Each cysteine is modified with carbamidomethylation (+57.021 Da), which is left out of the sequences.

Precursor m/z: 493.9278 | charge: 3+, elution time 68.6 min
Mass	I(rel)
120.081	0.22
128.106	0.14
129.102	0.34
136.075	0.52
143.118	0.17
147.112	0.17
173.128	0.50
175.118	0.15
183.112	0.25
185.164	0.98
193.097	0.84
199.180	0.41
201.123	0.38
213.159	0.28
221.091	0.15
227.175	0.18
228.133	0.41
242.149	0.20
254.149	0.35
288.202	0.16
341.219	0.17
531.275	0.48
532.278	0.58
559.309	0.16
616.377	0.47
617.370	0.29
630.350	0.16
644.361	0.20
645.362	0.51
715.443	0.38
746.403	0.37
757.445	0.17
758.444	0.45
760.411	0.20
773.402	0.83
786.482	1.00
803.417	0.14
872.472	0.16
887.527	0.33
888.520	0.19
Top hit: GYGVSVEKVEDGLK
Est. probability: 60%
Neutral mass: 1478.762 Da
Assignments: 147.11 is y1, 630.35 is y12++, 221.09 is b2, 129.10 is y1-H2O, 193.10 is a2, 136.08 is imm(Y)
Probably co-isolated: GGIIIPDTAK/2 at m/z 492.79, with 228.13 is b3, 341.22 is b4, 531.28 is y5, 644.36 is y6, 757.45 is y7

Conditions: Protein digestion was performed with trypsin. Note that the data were acquired on Orbitrap Exploris 480 with HCD fragmentation.